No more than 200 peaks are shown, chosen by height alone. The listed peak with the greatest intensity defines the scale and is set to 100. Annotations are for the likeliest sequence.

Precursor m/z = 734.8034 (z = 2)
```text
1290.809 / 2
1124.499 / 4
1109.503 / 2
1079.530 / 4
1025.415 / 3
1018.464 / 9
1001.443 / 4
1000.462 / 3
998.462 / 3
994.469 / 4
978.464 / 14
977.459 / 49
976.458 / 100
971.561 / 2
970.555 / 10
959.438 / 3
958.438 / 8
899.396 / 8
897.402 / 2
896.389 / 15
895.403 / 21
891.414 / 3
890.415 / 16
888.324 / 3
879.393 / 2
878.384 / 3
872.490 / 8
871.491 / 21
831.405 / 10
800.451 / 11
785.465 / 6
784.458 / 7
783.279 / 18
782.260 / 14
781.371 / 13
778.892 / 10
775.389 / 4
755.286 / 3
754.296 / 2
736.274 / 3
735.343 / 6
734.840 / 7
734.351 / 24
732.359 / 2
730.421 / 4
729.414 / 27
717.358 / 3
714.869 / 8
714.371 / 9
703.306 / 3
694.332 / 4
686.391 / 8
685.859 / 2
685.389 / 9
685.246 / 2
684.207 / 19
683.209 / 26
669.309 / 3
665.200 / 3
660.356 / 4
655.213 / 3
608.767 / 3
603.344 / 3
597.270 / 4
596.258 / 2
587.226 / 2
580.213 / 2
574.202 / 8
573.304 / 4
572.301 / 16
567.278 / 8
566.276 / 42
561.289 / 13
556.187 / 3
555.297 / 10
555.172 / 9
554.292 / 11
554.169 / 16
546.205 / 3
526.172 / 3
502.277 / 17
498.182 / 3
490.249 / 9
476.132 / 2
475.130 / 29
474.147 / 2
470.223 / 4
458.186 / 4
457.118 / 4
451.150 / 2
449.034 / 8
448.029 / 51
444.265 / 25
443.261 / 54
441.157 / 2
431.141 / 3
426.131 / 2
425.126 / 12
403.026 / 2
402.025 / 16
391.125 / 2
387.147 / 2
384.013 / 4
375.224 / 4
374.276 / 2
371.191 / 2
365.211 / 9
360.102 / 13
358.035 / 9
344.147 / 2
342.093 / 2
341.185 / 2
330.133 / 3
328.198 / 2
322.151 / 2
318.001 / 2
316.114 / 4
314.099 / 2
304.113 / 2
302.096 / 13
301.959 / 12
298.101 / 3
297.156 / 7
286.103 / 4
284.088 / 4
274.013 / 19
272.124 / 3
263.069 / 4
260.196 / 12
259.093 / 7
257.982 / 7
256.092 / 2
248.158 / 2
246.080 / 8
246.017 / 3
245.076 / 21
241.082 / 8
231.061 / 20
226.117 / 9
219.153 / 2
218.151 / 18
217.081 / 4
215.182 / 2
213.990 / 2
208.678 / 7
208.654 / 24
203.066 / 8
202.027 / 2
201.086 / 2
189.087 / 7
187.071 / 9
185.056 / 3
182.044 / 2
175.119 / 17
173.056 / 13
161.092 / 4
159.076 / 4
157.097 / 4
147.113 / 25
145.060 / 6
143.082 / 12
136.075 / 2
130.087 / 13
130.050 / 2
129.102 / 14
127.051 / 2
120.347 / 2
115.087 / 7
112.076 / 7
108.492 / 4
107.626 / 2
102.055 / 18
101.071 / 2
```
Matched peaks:
ion	m/z
immonium Q	101.071
immonium E	102.055
y1	175.119
a2	203.066
b2	231.061
y2	322.151
b3-H2O	342.093
int(EN(+0.98)V)	344.147
b3	360.102
b4-H2O	457.118
int(EN(+0.98)VN)	458.186
b4	475.130
b4 isotope	476.132
y4-CH4SO	502.277
a5	546.205
b5-H2O	556.187
y4	566.276
y4 isotope	567.278
b5	574.202
y5	694.332
y6	781.371
y7-CH4SO	831.405
y7-NH3	878.384
y7-NH3 isotope	879.393
y7	895.403
y8-H2O	976.458
y8-H2O isotope	977.459
y8-H2O 2nd isotope	978.464
y8	994.469
y9	1109.503
Rank 1: DDEN(+0.98)VNSQPFM(+15.99)R (prob. 99%)
Theoretical neutral mass: 1467.5936 Da | Mass error: -0.9 ppm | Matched intensity: 28% | Bond coverage: 9 of 11 | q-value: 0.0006 | Neutral mass: 1467.592 Da | Stretches of unproven order: P9-F10

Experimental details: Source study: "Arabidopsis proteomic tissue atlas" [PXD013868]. The material is from Arabidopsis thaliana. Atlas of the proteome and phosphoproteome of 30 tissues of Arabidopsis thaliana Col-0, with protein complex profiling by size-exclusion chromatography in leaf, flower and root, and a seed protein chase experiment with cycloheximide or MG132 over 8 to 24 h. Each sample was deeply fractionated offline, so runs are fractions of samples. Conditions of this sample: strain: Columbia-0; genotype: wild type. Enzyme: trypsin. The mass spectrometer used was Q Exactive HF, with HCD as the fragmentation method.